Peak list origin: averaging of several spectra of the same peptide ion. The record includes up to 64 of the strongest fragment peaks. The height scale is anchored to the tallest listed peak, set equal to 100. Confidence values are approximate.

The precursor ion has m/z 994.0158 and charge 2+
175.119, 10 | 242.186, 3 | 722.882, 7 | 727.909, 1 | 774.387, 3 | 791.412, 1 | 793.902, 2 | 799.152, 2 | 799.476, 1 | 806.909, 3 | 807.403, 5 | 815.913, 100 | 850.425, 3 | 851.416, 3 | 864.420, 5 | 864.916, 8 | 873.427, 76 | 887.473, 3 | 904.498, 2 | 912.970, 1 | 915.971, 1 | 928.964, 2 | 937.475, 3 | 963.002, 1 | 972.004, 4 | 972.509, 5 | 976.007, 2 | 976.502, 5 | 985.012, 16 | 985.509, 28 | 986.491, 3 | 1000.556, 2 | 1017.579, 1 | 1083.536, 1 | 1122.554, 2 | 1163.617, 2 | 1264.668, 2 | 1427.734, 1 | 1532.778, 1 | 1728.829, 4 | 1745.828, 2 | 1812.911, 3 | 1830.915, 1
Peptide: IKN[+0.9840]GEYTYIINTTSGRR
Confidence in the match: high, 99%
Modified residues: deamidation on N3
Elemental formula: C86H139N25O29
Calculated mass: 1986.0171 Da
Explained intensity: 88%
Source protein: Carbamoyl phosphate synthase large chain (carB, P00968)
Residues: 1005-1021
Species: Escherichia coli
Residues the ladder does not order: G4-E5, Y6-Y8, N11-R16
Peak identities:
815.913 → y_14^2
873.427 → y_15^2
985.509 → prec-NH3^2
985.012 → prec-H2O^2
175.119 → y_1
864.916 → y_15-NH3^2
722.882 → y_12^2
864.420 → y_15-H2O^2
807.403 → y_14-H2O^2+i
1728.829 → y_15-NH3
887.473 → y_8-NH3
1812.911 → b_16
937.475 → y_16^2
806.909 → y_14-H2O^2
774.387 → y_7-NH3
242.186 → b_2
904.498 → y_8
928.964 → y_16-NH3^2
1000.556 → y_9-NH3
1264.668 → y_11-NH3
1163.617 → y_10-NH3
791.412 → y_7
1083.536 → b_9
1427.734 → y_12-NH3
1017.579 → y_9

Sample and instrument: The sample was prepared from Escherichia coli. Dissociation method: HCD.